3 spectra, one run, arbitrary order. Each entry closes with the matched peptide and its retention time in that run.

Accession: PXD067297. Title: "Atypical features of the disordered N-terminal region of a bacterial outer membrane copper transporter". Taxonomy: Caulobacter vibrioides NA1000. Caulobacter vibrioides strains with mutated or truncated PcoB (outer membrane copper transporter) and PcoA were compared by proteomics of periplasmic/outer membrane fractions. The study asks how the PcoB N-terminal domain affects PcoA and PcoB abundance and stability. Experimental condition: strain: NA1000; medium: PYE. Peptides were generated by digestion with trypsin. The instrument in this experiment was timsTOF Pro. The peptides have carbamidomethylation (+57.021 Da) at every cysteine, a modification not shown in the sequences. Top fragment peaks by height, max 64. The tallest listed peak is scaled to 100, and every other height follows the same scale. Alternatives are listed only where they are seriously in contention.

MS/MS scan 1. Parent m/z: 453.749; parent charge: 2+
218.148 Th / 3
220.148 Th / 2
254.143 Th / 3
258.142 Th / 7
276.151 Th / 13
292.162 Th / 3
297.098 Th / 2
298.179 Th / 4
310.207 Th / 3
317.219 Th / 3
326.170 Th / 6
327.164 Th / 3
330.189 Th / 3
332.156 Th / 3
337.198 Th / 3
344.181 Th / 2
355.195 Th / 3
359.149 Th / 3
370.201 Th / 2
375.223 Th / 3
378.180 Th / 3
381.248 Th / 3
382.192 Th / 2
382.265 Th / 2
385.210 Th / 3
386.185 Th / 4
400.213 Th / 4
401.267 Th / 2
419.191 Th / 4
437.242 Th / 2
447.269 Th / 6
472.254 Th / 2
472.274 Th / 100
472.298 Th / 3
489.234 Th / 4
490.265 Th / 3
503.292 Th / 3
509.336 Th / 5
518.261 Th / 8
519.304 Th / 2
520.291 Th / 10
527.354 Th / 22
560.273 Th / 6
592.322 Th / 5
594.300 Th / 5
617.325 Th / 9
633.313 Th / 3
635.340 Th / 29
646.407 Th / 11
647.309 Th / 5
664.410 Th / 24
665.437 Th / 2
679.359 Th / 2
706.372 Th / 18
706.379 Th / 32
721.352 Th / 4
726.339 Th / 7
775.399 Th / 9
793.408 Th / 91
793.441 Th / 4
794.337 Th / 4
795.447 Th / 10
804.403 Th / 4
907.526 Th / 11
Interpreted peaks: 276.151 -> y2 +EK, 375.223 -> y3 +V, 472.274 -> y4 +P, 635.340 -> y5 +Y, 706.379 -> y6 +A, 793.408 -> y7 +S, 258.142 -> y2-H2O, 617.325 -> y5-H2O, 775.399 -> y7-H2O, 326.170 -> int PVE, 419.191 -> int SAYP, 489.234 -> int YPVE
Candidate peptides:
  ISAYPVEK - 0.99
RT: 21.3 min

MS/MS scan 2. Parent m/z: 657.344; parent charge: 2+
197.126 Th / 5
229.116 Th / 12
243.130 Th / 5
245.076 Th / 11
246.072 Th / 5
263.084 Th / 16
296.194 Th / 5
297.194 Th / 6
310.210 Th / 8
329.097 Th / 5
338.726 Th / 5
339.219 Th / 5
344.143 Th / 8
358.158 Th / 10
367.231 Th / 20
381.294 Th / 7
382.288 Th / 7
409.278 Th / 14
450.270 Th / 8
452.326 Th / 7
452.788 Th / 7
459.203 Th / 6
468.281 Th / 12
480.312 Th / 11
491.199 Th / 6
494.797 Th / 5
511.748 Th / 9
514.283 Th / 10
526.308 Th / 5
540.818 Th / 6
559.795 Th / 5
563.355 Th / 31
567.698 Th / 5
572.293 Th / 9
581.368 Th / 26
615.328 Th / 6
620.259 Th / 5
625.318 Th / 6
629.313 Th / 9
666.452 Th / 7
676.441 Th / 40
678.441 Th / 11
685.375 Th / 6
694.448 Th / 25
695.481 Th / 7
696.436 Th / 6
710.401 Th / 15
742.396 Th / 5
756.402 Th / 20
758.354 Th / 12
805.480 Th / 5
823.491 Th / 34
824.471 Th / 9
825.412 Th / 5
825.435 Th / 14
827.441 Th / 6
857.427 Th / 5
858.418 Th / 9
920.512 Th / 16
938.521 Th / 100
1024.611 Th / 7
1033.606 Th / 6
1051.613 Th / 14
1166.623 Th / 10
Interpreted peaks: 263.084 -> y2 +DE, 491.199 -> y4 +DL, 310.210 -> b3 +LPV, 409.278 -> b4 +V, 480.312 -> b5 +A, 581.368 -> b6 +T, 694.448 -> b7 +L, 823.491 -> b8 +E, 938.521 -> b9 +D, 1051.613 -> b10 +L, 1166.623 -> b11 +D, 245.076 -> y2-H2O, 358.158 -> y3-H2O, 563.355 -> b6-H2O, 676.441 -> b7-H2O, 805.480 -> b8-H2O, 920.512 -> b9-H2O, 1033.606 -> b10-H2O, 666.452 -> a7, 197.126 -> int PV, 229.116 -> int DL, 296.194 -> int PVV, 344.143 -> int DLD, 367.231 -> int PVVA, 459.203 -> int TLED, 468.281 -> int PVVAT
Candidate peptides:
  LPVVATLEDLDE - 0.98
RT: 52.7 min

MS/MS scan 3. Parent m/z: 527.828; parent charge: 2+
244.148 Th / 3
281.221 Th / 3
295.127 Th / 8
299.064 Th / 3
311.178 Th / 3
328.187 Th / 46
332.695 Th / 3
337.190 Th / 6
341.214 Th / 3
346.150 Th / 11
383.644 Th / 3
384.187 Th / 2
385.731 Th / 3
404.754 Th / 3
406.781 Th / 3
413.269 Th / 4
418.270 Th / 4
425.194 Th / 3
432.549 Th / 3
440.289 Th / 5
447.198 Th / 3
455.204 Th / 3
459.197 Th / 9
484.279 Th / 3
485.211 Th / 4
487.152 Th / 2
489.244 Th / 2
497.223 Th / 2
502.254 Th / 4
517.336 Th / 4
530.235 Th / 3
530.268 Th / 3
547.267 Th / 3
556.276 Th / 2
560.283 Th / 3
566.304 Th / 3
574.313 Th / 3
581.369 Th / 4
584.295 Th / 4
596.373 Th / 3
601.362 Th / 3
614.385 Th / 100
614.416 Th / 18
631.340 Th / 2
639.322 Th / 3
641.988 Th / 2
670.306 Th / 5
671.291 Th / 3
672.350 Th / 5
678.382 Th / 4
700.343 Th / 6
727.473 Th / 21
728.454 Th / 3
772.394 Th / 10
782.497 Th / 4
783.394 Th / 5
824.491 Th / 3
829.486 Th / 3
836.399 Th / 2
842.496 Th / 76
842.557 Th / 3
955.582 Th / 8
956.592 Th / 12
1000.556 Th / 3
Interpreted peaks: 418.270 -> y4, 517.336 -> y5 +V, 614.385 -> y6 +P, 727.473 -> y7 +L, 842.496 -> y8 +D, 955.582 -> y9 +L, 328.187 -> b3 +VLD, 596.373 -> y6-H2O, 824.491 -> y8-H2O
Candidate peptides:
  VLDLPVGTIK - 0.99
RT: 40.8 min